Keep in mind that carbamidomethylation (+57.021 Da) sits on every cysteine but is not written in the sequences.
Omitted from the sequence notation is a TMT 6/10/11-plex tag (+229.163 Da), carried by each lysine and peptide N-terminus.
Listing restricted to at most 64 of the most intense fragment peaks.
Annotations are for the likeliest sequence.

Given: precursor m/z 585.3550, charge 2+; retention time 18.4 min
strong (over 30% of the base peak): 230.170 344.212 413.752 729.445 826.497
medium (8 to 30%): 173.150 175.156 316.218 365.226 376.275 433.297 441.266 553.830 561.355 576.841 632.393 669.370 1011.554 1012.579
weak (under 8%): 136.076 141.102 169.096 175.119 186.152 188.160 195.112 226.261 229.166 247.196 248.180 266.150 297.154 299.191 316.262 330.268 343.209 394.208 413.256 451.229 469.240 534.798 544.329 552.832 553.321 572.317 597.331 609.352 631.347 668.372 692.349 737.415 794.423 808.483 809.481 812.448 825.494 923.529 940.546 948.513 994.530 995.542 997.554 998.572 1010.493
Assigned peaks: 826.50: y_6, 230.17: tag ion, 344.21: b_1, 413.75: y_6++, 729.45: y_5, 316.22: a_1, 561.36: y_3, 433.30: y_2, 632.39: y_4, 576.84: parent-NH3++, 365.23: y_5++, 441.27: b_2, 376.28: y_1, 394.21: int(PPAQ), 169.10: int(PA), 544.33: y_3-NH3, 737.42: b_5, 609.35: b_4, 195.11: int(PP), 141.10: int(PA-CO), 266.15: int(PPA), 297.15: int(PAQ), 451.23: int(PPAQG)
Candidate: NPPAQGK (very strong)
Formula: C46[13C]8H90N12[15N]2O14; Monoisotopic mass: 1168.6970 Da; Intensity explained: 73%; Backbone bonds with an ion: 6 of 6; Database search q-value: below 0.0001; Protein match: RNA-binding protein 12 (RBM12, Q9NTZ6); Organism: Homo sapiens

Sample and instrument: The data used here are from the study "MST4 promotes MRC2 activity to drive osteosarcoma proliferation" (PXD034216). The sample is from Homo sapiens. The proteins were cleaved with trypsin. Note that the data were acquired on Orbitrap Fusion with HCD fragmentation.